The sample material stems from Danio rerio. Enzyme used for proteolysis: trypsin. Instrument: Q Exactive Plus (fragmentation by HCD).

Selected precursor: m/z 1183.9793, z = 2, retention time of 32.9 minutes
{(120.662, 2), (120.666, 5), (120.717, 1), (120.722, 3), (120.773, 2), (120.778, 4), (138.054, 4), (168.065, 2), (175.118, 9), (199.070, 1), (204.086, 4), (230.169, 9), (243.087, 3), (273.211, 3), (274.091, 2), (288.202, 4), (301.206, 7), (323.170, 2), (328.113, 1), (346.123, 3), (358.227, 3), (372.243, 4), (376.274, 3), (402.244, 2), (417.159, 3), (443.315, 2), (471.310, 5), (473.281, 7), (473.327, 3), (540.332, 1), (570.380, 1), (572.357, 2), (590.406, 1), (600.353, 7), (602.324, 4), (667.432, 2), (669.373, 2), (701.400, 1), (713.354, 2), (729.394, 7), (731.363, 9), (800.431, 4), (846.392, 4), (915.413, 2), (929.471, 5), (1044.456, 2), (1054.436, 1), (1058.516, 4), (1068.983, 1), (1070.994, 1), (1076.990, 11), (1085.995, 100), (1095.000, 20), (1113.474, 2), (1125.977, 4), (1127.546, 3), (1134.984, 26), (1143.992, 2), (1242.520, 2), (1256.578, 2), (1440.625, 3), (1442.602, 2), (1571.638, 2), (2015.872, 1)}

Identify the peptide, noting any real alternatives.
[+229.1629]-AGLEEAEES[+79.9663]ES[+79.9663]DEEANLR [0.99]

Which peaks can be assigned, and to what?
1134.98 -> p-H3PO4^2; 731.36 -> y6; 175.12 -> y1; 230.17 -> intact tag; 473.28 -> y4; 301.21 -> b1; 600.35 -> b4; 729.39 -> b5; 929.47 -> b7; 471.31 -> b3; 1058.52 -> b8; 800.43 -> b6; 602.32 -> y5; 288.20 -> y2; 846.39 -> y7; 358.23 -> b2; 273.21 -> a1; 1127.55 -> b9-H3PO4; 443.32 -> a3; 402.24 -> y3; 915.41 -> y8-H3PO4; 1044.46 -> y9-H3PO4; 713.35 -> y6-H2O; 1256.58 -> b10-H3PO4; 572.36 -> a4; 701.40 -> a5

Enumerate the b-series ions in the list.
b1, b2, b3, b4, b5, b6, b7 and b8.